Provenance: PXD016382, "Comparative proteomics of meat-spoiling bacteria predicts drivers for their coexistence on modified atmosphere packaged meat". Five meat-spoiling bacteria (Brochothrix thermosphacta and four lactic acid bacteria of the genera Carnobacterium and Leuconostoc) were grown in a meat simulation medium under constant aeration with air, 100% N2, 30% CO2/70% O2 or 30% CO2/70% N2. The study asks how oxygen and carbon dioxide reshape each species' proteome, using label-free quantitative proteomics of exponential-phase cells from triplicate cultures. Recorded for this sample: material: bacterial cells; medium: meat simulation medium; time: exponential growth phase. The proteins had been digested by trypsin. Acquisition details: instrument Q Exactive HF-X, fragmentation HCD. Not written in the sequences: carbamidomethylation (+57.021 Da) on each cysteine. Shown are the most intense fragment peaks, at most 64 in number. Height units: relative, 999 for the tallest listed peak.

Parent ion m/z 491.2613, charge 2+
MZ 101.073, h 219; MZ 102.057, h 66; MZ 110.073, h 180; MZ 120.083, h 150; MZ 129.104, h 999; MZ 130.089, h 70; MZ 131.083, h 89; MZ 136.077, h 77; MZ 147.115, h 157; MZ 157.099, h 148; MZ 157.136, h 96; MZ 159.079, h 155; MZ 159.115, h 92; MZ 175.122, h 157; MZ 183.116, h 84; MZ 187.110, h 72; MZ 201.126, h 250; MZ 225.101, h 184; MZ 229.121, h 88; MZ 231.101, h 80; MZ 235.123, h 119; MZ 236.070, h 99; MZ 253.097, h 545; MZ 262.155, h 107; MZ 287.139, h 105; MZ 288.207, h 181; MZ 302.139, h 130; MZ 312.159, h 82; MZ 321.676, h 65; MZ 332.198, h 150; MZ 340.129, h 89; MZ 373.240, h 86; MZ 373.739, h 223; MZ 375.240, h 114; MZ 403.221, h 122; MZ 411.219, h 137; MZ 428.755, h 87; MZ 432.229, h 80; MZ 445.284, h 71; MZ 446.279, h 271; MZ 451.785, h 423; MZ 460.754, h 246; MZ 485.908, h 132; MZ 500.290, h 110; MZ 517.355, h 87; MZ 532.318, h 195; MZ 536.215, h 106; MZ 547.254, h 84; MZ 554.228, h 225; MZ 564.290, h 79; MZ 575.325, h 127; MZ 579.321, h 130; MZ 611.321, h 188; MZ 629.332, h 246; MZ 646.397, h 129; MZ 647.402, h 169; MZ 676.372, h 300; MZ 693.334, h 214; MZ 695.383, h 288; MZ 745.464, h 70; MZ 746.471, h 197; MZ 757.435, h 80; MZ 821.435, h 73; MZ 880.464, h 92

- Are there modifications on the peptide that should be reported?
  No reportable modification.

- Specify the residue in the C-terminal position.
  Lysine, symbol K.

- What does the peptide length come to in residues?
  Residue count: 9.

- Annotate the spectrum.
  - 101.073: imm. Q
- 129.104: y(1)-H2O
- 130.089: y(1)-NH3
- 131.083: a(2)
- 136.077: imm. Y
- 147.115: y(1)
- 159.079: b(2)
- 287.139: b(3)
- 332.198: y(3)
- 403.221: y(7)-H2O 2+
- 445.284: y(4)
- 532.318: y(5)
- 695.383: y(6)
- 880.464: y(8)

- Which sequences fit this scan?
  TGQYSLGQK
Match confidence: very high, 99%
Probable second peptide in the scan: DHSVDVKEM(+15.99)EIR/3 at m/z 491.91, with y(1) 175.122, b(2) 253.097, y(2) 288.207, b(3) 340.129, b(5) 554.228, y(4) 564.290, y(5) 693.334, y(6) 821.435